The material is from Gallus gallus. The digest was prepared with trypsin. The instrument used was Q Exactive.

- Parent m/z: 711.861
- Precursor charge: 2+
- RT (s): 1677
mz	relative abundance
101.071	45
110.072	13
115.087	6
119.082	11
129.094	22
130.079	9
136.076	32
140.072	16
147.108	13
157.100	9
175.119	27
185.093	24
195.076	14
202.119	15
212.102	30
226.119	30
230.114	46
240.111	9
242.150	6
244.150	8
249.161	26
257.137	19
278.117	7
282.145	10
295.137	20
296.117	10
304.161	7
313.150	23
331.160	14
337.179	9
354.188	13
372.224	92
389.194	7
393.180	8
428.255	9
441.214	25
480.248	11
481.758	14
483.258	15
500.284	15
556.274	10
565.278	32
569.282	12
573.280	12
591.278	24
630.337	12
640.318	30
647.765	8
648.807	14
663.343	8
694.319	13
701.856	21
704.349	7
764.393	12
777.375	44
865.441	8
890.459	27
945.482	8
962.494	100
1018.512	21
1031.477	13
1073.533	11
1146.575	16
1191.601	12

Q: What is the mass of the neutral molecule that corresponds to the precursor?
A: It is 1421.707 Da, since (m/z − 1.00728) × 2 gives that value.

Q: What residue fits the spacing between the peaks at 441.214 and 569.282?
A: The residue mass of glutamine (Q) is 128.059, which matches the gap of 128.068.

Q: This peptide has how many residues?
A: 11 residues.

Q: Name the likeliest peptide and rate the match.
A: {"YLQQLHAQHER": "90%"}

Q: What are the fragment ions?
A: 101.071 immonium Q, 110.072 immonium H, 136.076 immonium Y, 175.119 y1, 249.161 a2, 304.161 y2, 389.194 y6²⁺, 441.214 y3, 565.278 y9-NH3²⁺, 569.282 y4, 630.337 y10²⁺, 640.318 y5, 777.375 y6, 890.459 y7, 1018.512 y8, 1146.575 y9
Probably mixed in: QTTQPTTYQPQK, charge 2, m/z 710.86; its peaks: 230.114 b2, 331.160 b3, 372.224 y3, 500.284 y4, 556.274 b5, 663.343 y5, 764.393 y6, 865.441 y7, 962.494 y8, 1191.601 y10